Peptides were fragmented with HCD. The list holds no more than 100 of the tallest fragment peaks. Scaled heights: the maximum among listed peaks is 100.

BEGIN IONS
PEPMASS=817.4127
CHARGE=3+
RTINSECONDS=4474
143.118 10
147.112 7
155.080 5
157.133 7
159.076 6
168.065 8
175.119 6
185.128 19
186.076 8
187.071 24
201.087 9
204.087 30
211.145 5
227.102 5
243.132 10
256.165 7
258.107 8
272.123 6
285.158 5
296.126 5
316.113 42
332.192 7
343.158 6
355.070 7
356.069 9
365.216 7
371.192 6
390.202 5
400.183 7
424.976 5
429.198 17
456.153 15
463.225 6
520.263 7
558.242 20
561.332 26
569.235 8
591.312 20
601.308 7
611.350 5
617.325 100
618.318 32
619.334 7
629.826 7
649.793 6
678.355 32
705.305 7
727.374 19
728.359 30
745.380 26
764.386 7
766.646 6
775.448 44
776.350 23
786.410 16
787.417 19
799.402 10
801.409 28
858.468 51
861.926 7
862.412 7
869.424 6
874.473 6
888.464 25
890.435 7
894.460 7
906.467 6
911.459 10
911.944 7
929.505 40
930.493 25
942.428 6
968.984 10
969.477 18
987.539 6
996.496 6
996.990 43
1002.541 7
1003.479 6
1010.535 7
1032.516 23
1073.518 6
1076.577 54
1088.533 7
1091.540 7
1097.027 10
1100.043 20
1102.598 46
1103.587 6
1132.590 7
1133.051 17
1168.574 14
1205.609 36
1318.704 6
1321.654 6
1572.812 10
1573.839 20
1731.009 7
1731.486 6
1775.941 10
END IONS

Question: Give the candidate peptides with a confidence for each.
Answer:
1. [Acetyl]-SVRVTTMDAELEFAIQPNTTGK 98%

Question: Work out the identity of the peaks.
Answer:
- y1+, 147.112
- int(DAE), 316.113
- int(LEF), 390.202
- int(DAEL), 429.198
- y5+, 520.263
- y6+, 617.325
- y7-H2O+, 727.374
- y7-NH3+, 728.359
- y7+, 745.380
- b7-H2O+, 799.402
- y8+, 858.468
- y9+, 929.505
- b9+, 1003.479
- b19++, 1073.518
- y10+, 1076.577
- y11+, 1205.609
- y12+, 1318.704

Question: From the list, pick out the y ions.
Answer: y1, y5, y6, y7, y8, y9, y10, y11 and y12.

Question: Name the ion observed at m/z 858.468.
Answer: mz=858.468; ion=y8+; description=the last 8 residues (IQPNTTGK), charge 1+

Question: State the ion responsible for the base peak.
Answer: The signal at m/z 617.325 corresponds to y6+, namely the last 6 residues (PNTTGK), charge 1+.